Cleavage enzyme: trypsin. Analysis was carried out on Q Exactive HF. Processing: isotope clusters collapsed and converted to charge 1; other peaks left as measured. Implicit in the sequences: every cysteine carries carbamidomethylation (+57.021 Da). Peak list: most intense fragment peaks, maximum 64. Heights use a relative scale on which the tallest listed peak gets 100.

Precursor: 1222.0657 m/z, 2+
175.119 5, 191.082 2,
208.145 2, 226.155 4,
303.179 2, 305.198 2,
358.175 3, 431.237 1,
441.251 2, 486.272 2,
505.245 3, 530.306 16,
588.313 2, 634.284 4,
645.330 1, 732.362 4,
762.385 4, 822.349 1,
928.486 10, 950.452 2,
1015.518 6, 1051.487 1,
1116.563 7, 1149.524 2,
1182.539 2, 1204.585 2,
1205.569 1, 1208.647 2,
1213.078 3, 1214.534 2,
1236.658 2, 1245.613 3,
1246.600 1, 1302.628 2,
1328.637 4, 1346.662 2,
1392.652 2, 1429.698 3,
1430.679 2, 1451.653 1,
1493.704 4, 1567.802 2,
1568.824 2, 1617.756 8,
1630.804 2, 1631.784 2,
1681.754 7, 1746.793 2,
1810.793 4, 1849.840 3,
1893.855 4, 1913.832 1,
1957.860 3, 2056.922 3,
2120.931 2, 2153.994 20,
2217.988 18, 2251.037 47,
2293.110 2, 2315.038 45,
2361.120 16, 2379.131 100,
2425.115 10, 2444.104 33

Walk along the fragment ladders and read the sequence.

Since the precursor at m/z 1222.0657 has charge 2+, its neutral mass is 2442.117 Da.

y-ion series, C-terminus onward, starting at 19.018 (water plus a proton):
y1 175.119: +156.101 = R
y(n) 303.179: +128.060 = possibly Q, or A + G (order not shown)
y(n) 431.237: +128.058 = Q
y(n) 530.306: +99.069 = V
y(n) 645.330: +115.024 = D
y(n) 732.362: +87.032 = S
y(n) 928.486: +196.124 = possibly P + V (order not shown)
y(n) 1015.518: +87.032 = S
y(n) 1116.563: +101.045 = T
y(n) 1245.613: +129.050 = E
y(n) 1392.652: +147.039 = M(+15.99)
y(n) 1493.704: +101.052 = T
y(n) 1681.754: +188.050 = possibly G + M (order not shown)
y(n) 1810.793: +129.039 = E
y(n) 1957.860: +147.067 = F
y(n) 2120.931: +163.071 = Y
y(n) 2217.988: +97.057 = P
y(n) 2315.038: +97.050 = P
From the last y ion to the whole peptide (MH+): 128.09 = K

With a proton (1.007) as the starting point, the b ladder from the N-terminus reads:
b2 226.155: +225.148 = possibly K + P (order not shown)
b4 486.272: +260.117 = possibly L/I + M(+15.99), or P + Y (order not shown)
b6 762.385: +276.113 = possibly E + F (order not shown)
b8 950.452: +188.067 = possibly G + M, or S + T (order not shown)
b9 1051.487: +101.035 = T
b(n) 1913.832: +862.345 = a gap, not read here

Putting the steps together: KPPYFE<188.067>TM[+15.9949]ETS<196.124>SDVQ<128.060>R. This is not a full sequence.

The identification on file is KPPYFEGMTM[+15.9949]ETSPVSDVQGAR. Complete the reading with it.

GM weighs 188.062, for the gap of 188.067.
PV weighs 196.121, for the gap of 196.124.
GA weighs 128.059, for the gap of 128.060.
Peptide mass: 2442.120 Da (calculated).

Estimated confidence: almost certain
Marked peaks:
175.119 y_1+
303.179 y_3+
431.237 y_4+
530.306 y_5+
645.330 y_6+
732.362 y_7+
928.486 y_9+
1015.518 y_10+
1116.563 y_11+
1245.613 y_12+
1392.652 y_13+
1493.704 y_14+
1681.754 y_16+
1810.793 y_17+
1957.860 y_18+
2120.931 y_19+
2217.988 y_20+
2315.038 y_21+
226.155 b_2+
486.272 b_4+
762.385 b_6+
950.452 b_8+
1051.487 b_9+
1913.832 b_17+
1328.637 y_13-CH4SO+
1429.698 y_14-CH4SO+
1617.756 y_16-CH4SO+
1746.793 y_17-CH4SO+
1893.855 y_18-CH4SO+
2056.922 y_19-CH4SO+
2153.994 y_20-CH4SO+
1149.524 y_21-NH3++
208.145 b_2-H2O+
305.198 b_3-H2O+
1451.653 b_13-CH4SO+
1849.840 b_17-CH4SO+
2251.037 b_21-H2O+
1213.078 precursor-H2O++
358.175 int. PPY
505.245 int. PPYF
634.284 int. PPYFE